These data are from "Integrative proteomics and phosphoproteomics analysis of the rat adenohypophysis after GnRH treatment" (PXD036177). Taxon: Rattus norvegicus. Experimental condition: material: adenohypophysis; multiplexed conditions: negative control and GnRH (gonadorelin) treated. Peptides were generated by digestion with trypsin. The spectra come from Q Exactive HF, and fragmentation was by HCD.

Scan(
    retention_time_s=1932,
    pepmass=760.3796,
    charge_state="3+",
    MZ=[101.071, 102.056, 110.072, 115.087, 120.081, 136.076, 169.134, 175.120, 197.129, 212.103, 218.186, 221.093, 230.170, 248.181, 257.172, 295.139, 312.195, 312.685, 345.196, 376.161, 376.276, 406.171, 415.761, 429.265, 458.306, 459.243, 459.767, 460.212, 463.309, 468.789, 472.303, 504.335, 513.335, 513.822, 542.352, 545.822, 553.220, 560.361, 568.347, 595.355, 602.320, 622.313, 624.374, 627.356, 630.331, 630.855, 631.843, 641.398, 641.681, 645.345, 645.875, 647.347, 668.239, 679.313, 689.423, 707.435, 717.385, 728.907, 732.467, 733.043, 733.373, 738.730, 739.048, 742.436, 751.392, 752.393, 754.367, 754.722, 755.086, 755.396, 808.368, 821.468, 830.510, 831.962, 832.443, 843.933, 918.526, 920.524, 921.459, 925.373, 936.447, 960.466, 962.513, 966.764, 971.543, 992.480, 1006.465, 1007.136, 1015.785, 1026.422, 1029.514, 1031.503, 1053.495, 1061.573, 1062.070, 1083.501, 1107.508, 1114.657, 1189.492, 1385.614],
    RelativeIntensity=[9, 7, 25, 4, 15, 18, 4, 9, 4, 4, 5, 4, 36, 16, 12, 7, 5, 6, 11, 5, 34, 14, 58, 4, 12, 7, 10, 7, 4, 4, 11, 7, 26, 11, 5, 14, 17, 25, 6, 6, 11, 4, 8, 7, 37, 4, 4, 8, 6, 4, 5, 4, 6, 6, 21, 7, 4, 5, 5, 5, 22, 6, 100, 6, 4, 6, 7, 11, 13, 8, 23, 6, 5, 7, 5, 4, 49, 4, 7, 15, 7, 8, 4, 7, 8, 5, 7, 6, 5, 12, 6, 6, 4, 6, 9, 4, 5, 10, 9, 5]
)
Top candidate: (+229.16)-K(+229.16)GADIM(+15.99)YTGTVDC(+57.02)W(+31.99)R - fairly high, 90%
PTMs: a TMT 6/10/11-plex tag on the N-terminus, a TMT 6/10/11-plex tag on K1, oxidation on M6, carbamidomethylation on C13 and dioxidation on W14 | Elemental formula: C92[13C]8H157N23[15N]2O31S2 | Mass error: +1.8 ppm | Matched intensity: 31% | Bond coverage: 8 of 14 | Order not shown by the fragments: K1-D4, G9-V11, C13-W14
Annotated peaks: imm(Y) at 136.08, y1 at 175.12, intact tag at 230.17, y2-NH3 at 376.16, b4^2 at 415.76, b5^2 at 472.30, b6^2 at 545.82, y3 at 553.22, b7^2 at 627.36, y4 at 668.24, precursor-CH4SO^3 at 739.05, precursor-H2O^3 at 754.37, b4 at 830.51, y7 at 925.37, y8 at 1026.42, y9 at 1189.49, y11-CH4SO at 1385.61